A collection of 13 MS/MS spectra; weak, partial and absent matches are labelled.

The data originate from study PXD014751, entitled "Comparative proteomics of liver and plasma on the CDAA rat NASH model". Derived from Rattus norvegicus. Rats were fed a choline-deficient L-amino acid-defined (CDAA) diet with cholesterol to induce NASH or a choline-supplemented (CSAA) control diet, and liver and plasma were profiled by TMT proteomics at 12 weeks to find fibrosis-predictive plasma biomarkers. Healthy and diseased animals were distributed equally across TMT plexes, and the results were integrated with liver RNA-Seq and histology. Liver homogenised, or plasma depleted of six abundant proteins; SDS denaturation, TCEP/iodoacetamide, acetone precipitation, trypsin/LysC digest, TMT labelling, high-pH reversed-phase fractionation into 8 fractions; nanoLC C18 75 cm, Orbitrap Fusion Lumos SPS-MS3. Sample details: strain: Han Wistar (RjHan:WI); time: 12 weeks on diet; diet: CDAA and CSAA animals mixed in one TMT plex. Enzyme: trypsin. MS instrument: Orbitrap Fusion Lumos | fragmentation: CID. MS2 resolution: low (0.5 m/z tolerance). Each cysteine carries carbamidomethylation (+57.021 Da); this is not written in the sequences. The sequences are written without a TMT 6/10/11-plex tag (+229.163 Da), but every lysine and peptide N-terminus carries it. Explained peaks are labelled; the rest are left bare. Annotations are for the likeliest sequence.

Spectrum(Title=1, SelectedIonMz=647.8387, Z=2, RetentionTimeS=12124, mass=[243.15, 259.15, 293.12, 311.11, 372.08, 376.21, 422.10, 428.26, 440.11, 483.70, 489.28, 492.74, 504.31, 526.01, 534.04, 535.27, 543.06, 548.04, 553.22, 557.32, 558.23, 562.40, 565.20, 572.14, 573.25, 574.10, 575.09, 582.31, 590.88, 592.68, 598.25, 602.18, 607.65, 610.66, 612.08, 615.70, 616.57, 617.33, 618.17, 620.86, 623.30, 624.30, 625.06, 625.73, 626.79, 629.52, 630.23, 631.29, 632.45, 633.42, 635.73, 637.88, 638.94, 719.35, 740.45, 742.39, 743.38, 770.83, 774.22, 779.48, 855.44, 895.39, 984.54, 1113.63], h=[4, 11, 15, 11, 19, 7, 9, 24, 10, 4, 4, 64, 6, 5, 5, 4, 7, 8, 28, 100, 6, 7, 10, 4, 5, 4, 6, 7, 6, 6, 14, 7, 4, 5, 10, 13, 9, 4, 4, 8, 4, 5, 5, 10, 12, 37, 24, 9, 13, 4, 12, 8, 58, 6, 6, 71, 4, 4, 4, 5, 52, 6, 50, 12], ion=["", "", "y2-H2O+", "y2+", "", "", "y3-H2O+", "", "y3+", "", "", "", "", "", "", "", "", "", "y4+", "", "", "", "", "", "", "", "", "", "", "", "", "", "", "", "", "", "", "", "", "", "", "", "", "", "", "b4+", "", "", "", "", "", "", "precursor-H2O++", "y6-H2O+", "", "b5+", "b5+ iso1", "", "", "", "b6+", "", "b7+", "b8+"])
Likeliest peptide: NVDAILEEY
Posterior probability: 0.99

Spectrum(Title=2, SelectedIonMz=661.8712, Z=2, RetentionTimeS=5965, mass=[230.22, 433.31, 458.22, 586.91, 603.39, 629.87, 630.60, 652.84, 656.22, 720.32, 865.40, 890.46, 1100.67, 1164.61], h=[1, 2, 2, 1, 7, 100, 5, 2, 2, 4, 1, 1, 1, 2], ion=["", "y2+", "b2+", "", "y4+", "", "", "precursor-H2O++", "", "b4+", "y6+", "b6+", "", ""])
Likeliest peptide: VEM(+15.99)DAVGK
Posterior probability: 0.80

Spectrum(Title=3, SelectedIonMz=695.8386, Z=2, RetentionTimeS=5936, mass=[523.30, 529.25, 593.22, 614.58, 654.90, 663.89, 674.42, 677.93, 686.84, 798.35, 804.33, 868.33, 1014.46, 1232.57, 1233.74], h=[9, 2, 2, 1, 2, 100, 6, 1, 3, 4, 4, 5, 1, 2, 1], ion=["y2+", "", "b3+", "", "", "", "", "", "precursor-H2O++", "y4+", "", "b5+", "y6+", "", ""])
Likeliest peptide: M(+15.99)TDCDFK
Posterior probability: 0.75

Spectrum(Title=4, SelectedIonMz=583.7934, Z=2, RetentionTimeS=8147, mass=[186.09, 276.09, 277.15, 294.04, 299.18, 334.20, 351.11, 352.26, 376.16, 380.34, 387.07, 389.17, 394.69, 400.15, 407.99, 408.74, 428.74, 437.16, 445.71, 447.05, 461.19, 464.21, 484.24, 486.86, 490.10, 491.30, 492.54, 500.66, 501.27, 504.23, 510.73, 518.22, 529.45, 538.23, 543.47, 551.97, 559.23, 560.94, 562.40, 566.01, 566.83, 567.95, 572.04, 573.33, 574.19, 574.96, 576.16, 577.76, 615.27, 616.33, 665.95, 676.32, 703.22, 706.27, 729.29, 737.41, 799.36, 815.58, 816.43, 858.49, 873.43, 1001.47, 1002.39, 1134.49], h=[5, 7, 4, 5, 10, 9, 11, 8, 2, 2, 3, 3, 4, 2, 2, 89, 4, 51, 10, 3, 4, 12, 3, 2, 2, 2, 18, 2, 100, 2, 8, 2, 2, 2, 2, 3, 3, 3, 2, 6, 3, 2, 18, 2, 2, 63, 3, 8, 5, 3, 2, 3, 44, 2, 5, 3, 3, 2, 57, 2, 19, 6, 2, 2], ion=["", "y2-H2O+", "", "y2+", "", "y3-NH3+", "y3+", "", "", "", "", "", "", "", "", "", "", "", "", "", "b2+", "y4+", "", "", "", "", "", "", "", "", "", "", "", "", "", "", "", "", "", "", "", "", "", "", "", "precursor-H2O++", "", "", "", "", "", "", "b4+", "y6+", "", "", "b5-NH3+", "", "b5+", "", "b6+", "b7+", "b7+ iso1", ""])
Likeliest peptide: ACNQLGQF
Posterior probability: 0.99

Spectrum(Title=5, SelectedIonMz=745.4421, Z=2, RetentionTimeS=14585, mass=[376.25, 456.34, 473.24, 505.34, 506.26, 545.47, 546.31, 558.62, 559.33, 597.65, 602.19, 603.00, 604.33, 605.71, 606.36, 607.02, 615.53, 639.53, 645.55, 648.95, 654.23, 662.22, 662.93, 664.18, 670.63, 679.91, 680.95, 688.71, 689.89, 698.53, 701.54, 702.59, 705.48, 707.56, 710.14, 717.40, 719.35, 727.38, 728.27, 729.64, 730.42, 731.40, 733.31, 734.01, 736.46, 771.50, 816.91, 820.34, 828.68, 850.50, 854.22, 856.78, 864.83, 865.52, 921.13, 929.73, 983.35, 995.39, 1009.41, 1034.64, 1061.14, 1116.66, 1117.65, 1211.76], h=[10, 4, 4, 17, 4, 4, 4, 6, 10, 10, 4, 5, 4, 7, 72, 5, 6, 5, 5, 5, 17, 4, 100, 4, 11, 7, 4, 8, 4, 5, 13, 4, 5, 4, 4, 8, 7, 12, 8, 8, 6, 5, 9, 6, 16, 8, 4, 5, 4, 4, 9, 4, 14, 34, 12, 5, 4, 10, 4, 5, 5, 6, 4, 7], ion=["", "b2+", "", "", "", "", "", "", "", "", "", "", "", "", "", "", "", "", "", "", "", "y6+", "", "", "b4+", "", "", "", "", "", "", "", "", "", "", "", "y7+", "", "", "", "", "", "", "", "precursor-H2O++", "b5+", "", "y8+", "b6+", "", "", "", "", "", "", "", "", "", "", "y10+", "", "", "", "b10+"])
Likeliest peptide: IITLTGPTNAIF
Posterior probability: 0.75

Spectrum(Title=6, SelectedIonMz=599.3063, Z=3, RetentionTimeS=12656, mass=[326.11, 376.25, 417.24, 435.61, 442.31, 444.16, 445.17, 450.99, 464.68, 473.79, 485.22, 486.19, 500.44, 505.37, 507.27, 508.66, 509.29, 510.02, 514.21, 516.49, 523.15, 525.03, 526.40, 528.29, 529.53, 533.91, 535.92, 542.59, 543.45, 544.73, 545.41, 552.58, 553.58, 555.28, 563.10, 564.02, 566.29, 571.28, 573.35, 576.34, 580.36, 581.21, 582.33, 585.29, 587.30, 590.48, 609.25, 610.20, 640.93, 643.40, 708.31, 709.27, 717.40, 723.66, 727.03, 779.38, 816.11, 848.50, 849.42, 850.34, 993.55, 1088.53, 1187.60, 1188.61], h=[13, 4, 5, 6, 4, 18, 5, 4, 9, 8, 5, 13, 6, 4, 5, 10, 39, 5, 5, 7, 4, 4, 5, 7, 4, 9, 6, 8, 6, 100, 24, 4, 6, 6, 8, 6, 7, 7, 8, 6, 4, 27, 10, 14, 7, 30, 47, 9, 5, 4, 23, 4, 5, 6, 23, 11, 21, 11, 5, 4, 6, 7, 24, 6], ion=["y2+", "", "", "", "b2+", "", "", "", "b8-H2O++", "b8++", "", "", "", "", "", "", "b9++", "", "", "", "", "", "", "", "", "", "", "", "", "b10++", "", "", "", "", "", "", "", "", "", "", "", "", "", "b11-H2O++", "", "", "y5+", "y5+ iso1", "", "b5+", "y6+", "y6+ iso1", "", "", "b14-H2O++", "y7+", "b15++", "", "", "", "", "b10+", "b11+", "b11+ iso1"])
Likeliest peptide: VLGGSSSEAAVPSVCF
Posterior probability: 0.90

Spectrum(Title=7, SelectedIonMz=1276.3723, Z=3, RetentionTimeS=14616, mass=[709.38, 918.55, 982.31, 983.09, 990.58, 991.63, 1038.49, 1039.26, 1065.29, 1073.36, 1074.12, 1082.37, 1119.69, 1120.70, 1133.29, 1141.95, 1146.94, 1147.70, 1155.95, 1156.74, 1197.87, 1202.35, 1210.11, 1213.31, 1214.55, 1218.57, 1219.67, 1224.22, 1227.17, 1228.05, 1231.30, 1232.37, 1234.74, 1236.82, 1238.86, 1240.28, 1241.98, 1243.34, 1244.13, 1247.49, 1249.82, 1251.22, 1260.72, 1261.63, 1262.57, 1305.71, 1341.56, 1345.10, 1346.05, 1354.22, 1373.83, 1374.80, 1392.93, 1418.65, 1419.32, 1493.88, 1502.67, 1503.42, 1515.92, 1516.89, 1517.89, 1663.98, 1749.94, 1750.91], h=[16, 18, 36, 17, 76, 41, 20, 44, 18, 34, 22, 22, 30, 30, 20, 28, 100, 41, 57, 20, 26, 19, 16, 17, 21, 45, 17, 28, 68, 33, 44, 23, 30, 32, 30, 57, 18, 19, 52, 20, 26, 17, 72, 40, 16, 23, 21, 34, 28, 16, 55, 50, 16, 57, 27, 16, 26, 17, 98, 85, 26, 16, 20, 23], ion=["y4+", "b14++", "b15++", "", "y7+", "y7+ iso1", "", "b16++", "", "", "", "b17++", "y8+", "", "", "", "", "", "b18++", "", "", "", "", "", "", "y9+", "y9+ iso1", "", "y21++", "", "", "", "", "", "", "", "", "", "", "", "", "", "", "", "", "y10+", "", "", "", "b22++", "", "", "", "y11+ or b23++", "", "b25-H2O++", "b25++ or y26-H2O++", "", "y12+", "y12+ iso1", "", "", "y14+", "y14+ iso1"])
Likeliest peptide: IFQWQN(+0.98)VDLPGGLHQLSFPLSVEPALGIYK picked at isotope +1
Posterior probability: 0.45
Also possible: IFQWQNVDLPGGLHQ(+0.98)LSFPLSVEPALGIYK picked at isotope +1 (0.15); IFQWQ(+0.98)NVDLPGGLHQLSFPLSVEPALGIYK picked at isotope +1 (0.10); IFQ(+0.98)WQNVDLPGGLHQLSFPLSVEPALGIYK picked at isotope +1 (0.10)

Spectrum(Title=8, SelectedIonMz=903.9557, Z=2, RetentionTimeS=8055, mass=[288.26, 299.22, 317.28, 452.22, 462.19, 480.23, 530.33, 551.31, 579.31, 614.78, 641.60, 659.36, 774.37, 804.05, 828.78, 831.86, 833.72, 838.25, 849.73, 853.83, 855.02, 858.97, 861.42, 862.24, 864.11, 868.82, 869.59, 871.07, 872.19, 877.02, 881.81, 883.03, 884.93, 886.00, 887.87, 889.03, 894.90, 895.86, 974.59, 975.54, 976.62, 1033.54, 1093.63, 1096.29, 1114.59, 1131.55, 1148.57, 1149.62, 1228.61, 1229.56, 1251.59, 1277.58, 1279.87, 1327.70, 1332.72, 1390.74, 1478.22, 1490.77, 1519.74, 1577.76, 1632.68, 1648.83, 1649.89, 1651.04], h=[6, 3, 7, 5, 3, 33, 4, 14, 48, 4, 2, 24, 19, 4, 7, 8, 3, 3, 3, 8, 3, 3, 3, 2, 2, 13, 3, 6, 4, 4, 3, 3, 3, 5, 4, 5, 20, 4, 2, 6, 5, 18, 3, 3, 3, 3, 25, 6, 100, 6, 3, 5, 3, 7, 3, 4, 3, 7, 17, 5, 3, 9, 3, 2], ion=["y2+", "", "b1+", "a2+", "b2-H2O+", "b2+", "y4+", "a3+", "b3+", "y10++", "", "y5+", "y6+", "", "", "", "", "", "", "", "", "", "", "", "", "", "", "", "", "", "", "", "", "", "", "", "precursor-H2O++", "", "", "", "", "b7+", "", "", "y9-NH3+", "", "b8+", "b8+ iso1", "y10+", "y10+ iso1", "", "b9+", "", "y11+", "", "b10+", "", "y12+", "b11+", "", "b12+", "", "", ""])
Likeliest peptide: SYVPQNDDELELR
Posterior probability: 0.99

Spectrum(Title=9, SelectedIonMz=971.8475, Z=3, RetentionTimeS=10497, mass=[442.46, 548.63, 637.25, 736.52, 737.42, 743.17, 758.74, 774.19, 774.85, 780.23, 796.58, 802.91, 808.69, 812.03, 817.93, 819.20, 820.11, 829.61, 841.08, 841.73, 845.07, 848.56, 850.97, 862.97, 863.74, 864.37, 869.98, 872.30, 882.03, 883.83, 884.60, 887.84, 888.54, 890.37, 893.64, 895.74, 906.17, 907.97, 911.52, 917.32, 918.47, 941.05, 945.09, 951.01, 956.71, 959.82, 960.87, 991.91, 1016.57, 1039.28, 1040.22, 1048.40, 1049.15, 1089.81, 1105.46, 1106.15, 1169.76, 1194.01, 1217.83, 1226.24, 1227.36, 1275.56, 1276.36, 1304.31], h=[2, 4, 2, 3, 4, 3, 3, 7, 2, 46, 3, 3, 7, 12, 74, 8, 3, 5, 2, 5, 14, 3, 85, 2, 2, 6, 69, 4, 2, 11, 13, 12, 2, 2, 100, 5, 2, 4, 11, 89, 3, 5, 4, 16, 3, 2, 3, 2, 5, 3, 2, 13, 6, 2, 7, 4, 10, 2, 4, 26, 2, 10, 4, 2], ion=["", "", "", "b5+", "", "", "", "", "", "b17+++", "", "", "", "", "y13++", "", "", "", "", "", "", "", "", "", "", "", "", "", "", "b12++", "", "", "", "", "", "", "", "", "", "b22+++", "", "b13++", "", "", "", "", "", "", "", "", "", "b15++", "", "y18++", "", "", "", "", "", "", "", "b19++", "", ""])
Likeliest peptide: NHGVVM(+15.99)PDANKENTLNQLVGAAF
Posterior probability: 0.98

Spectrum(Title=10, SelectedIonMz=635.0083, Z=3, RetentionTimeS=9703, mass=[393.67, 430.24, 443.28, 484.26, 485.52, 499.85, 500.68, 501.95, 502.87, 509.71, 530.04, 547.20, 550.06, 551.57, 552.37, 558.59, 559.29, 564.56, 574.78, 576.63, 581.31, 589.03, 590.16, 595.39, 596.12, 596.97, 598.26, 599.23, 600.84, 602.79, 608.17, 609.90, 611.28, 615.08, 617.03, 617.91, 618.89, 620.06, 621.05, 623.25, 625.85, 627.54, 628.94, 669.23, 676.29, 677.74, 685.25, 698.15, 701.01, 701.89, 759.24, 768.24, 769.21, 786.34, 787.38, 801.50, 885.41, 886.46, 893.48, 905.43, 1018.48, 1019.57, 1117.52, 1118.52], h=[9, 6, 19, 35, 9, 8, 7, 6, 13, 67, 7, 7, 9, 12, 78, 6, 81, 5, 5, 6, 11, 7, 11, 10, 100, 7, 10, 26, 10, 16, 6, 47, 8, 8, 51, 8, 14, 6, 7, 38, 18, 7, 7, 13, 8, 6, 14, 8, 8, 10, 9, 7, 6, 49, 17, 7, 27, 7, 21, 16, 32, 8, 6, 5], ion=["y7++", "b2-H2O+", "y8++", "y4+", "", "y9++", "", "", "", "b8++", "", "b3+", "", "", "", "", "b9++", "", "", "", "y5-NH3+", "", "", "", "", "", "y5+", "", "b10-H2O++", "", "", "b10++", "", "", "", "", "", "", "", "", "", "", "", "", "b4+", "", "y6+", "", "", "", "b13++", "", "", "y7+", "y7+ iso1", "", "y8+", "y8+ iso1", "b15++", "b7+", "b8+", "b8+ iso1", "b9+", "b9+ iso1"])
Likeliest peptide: AM(+15.99)VEN(+0.98)GGLVTSNPLRV
Posterior probability: 0.95

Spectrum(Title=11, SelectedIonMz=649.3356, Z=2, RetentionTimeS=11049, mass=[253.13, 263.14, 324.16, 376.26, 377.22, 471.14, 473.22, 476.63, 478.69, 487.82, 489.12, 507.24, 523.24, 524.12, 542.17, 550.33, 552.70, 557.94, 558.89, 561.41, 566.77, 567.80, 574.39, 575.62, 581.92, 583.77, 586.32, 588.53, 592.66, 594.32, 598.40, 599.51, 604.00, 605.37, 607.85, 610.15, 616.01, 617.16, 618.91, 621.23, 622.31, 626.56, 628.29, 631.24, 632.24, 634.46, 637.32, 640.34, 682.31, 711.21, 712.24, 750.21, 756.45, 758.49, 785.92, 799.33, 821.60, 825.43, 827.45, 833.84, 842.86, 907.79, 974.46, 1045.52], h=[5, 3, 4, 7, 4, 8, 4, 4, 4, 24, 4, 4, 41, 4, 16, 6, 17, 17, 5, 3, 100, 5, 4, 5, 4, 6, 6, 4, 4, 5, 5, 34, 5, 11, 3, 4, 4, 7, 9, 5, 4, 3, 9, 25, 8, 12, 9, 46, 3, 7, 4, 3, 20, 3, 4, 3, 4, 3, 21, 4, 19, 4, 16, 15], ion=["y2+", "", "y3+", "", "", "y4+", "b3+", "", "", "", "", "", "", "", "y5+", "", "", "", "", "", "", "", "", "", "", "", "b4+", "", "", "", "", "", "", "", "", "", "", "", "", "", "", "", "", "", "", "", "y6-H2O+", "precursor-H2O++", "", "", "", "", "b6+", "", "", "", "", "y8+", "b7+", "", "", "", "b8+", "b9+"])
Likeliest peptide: GGELGLAM(+15.99)ASF
Posterior probability: 0.99

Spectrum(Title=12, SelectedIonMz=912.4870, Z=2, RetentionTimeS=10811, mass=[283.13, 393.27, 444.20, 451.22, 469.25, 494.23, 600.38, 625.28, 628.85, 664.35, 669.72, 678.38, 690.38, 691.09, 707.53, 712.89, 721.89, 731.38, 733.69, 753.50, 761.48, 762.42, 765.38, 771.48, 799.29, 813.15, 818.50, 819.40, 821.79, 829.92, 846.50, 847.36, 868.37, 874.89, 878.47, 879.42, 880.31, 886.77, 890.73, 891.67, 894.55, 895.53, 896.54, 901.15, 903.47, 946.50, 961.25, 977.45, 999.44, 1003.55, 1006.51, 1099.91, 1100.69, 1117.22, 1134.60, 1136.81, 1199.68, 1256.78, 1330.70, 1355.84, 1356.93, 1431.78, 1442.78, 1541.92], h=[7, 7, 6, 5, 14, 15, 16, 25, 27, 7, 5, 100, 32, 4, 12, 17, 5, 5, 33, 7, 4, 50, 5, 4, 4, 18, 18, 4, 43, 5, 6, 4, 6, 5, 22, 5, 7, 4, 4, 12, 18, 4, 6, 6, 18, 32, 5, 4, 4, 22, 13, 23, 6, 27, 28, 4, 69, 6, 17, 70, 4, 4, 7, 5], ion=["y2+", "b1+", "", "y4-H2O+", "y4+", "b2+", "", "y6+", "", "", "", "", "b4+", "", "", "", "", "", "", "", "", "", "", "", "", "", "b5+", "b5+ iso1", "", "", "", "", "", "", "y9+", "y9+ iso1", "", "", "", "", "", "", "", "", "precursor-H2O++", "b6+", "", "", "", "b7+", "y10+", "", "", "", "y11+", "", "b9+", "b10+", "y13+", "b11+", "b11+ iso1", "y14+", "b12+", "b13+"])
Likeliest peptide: YTPVQQGPVGVSVTY
Posterior probability: 0.99

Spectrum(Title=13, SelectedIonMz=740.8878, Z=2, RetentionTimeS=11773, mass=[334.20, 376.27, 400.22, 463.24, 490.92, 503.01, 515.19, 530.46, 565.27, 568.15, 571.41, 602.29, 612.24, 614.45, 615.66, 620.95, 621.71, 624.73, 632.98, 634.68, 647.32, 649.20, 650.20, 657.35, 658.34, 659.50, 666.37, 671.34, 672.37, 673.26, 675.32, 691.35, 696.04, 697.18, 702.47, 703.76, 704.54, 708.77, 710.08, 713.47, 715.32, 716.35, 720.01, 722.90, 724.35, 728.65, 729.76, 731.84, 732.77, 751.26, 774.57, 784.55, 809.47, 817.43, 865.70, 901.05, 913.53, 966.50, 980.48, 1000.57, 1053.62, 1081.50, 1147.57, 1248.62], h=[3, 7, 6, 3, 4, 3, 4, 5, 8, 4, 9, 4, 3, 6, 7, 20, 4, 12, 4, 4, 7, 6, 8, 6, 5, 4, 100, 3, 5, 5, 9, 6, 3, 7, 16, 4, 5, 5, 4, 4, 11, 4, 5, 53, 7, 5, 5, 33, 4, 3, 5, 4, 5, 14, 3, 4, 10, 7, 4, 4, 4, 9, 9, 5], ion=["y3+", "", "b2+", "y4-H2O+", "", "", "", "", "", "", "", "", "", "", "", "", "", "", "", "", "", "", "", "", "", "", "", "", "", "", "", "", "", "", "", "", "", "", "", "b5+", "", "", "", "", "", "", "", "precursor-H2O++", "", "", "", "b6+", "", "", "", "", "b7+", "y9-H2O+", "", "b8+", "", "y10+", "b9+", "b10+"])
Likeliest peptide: GIPSEAESFTTL
Posterior probability: 0.99